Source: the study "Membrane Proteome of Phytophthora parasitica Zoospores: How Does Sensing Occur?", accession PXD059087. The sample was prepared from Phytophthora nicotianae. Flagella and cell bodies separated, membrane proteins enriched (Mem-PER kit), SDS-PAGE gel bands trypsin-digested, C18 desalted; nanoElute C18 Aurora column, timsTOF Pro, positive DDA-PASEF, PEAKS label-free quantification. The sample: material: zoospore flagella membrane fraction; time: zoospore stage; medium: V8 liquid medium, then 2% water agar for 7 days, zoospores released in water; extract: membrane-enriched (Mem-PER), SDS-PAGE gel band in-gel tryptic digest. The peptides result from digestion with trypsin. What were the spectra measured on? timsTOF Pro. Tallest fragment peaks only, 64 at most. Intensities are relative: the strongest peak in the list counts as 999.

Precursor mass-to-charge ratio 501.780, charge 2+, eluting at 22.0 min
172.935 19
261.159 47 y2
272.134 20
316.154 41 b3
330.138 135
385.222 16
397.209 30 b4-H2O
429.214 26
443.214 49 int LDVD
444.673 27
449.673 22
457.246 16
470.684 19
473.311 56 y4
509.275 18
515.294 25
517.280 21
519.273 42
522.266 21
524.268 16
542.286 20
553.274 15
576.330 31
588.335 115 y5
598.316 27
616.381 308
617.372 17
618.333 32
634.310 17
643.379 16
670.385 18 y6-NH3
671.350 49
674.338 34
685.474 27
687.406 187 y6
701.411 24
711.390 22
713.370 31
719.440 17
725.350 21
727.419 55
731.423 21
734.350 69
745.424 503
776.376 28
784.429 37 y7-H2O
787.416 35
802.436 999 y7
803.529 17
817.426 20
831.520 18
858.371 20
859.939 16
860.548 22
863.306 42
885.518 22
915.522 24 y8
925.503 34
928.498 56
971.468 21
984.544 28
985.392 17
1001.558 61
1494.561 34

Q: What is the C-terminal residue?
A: Lysine (K)

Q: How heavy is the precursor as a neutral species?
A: With 1.00728 as the proton mass, (m/z − 1.00728) × 2 = 1001.545 Da.

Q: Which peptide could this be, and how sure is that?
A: SLDVDIVNK, probability 0.99

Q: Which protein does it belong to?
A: serine--tRNA ligase (AM587_10014653, A0A0W8E147), residues 27 to 35 (not unique: other genes encoding it, 1).